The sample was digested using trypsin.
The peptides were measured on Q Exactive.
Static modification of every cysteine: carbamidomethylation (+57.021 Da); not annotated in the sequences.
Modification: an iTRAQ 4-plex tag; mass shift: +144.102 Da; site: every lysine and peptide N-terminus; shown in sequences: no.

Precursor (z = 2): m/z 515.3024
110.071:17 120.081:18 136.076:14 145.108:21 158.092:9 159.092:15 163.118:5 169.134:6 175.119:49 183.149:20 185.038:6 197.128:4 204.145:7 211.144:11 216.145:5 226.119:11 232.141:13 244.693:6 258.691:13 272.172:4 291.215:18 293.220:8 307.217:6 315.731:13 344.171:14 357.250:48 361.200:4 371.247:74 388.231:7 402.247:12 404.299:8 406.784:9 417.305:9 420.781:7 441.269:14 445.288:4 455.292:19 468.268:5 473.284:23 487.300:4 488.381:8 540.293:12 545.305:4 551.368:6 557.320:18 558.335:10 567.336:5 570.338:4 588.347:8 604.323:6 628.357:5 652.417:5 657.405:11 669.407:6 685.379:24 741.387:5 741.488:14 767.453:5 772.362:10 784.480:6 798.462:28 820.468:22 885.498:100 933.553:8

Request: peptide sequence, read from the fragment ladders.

The precursor has m/z 515.3024 and charge 2+, which gives a neutral mass of 1028.590 Da.

y-ion series, C-terminus onward, starting at 19.018 (water plus a proton):
y1 175.119: +156.101 = R
y2 361.200: +186.081 = W
y4 557.320: +196.120 = a gap, perhaps P + V
y5 628.357: +71.037 = A
y6 685.379: +57.022 = G
y7 798.462: +113.083 = L/I
From the last y ion to the intact peptide (MH+): 231.14 = S with the terminal +144.10

b series, N-terminal residue first, counted from a proton (1.007):
b1 232.141: +231.134 = S with the terminal +144.10
b3 402.247: +170.106 = a gap, perhaps A + V, or G + L/I
b4 473.284: +71.037 = A
b5 570.338: +97.054 = P
b6 669.407: +99.069 = V
MH+ - H2O - last b ion: 342.18 = a gap, perhaps R + W

matched_peptide = SLGAPVWR; calculated_mass = 1028.589 Da. The steps do not tell L from I, so the letters chosen there are not shown by the ladders.

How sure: 99%
Peaks accounted for: 145.108 [intact tag], 158.092 [y1-NH3], 159.092 [immonium W], 175.119 [y1], 204.145 [a1], 226.119 [int. GAP], 232.141 [b1], 344.171 [y2-NH3], 361.200 [y2], 402.247 [b3], 445.288 [a4], 473.284 [b4], 540.293 [y4-NH3], 557.320 [y4], 570.338 [b5], 628.357 [y5], 669.407 [b6], 685.379 [y6], 798.462 [y7]